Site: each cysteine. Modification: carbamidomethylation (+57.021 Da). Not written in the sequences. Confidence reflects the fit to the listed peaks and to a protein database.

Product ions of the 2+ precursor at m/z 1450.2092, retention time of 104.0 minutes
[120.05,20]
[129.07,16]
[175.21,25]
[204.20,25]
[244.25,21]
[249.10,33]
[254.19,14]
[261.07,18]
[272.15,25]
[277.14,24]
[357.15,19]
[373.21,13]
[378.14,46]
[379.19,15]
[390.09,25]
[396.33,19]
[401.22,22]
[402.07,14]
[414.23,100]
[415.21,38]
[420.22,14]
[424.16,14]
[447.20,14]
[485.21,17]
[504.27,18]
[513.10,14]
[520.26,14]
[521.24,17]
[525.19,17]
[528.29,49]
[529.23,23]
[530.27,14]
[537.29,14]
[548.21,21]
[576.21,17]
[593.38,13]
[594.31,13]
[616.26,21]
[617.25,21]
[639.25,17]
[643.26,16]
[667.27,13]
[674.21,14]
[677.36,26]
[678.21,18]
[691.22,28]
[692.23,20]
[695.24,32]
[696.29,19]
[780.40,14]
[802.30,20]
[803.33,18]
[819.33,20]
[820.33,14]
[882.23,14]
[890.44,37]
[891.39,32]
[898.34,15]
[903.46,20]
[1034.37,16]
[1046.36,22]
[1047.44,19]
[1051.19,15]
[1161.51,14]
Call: GITFEFINELPYEADNGVAQYNPLGK
How sure: 99%
Other contenders: n/a
Elemental formula: C133H195N31O42; Theoretical neutral mass: 2898.4076 Da; Explained intensity: 40%; Cleavages seen: 9 of 25; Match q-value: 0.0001; Measured neutral mass: 2898.404 Da
Peaks accounted for: imm F 120.05; y1-H2O 129.07; y2 204.20; b3-H2O 254.19; b3 272.15; b4-H2O 401.22; y4 414.23; y4 isotope 415.21; a5 520.26; y5 528.29; b5 548.21; a6 667.27; b6-H2O 677.36; y6 691.22; b6 695.24; b6 isotope 696.29; a7 780.40; y7 819.33; y8 890.44; b9-NH3 1034.37

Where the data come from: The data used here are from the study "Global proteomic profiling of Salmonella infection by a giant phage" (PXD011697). Taxon: Salmonella phage SPN3US. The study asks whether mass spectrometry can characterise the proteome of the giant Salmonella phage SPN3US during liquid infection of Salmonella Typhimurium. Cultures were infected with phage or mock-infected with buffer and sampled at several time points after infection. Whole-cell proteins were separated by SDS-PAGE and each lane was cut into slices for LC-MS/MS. Sample conditions: material: cells; medium: M9CA medium with glucose. Peptides were produced with trypsin as the protease. The instrument was Orbitrap Fusion Lumos. Fragments were measured at unit resolution, so match them within 0.5 m/z.